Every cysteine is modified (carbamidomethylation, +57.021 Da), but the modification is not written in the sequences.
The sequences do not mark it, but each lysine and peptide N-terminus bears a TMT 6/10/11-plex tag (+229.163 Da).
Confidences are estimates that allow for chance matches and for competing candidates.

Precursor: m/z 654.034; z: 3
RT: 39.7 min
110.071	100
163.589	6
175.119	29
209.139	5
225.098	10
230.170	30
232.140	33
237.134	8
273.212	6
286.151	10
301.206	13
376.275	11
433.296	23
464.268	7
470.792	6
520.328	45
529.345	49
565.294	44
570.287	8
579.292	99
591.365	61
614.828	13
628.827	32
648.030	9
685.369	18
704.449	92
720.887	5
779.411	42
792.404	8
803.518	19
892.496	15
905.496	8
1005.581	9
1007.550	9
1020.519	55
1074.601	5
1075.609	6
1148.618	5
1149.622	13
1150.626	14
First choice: DIGYGGLDHVLASGK (confidence 0.99)
Mods: only the fixed ones; Molecular formula: C82[13C]8H144N20[15N]2O26; Monoisotopic mass: 1959.0831 Da; Share of listed intensity explained: 65%; Bonds covered: 9 of 14; Organism: Oceanidesulfovibrio marinus; Measured neutral mass: 1959.080 Da; Peptide ends: one end was not made by the enzyme; Residues the ladder does not order: D1-G6
Labelled peaks: 110.071 [Imm-H], 209.139 [HV-CO internal], 230.170 [tag ion], 237.134 [HV internal], 376.275 [y1], 433.296 [y2], 470.792 [y7^2+], 520.328 [y3], 570.287 [b9-H2O^2+], 579.292 [b9^2+], 591.365 [y4], 628.827 [b10^2+], 648.030 [parent-H2O^3+], 685.369 [b11^2+], 704.449 [y5], 720.887 [b12^2+], 792.404 [b6], 803.518 [y6], 905.496 [b7], 1020.519 [b8]

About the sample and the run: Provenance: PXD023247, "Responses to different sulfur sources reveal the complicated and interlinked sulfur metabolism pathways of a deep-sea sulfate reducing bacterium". Origin (species): Oceanidesulfovibrio marinus. The protease used was trypsin. Peptides were fragmented with HCD and the spectra were recorded on Q Exactive Plus.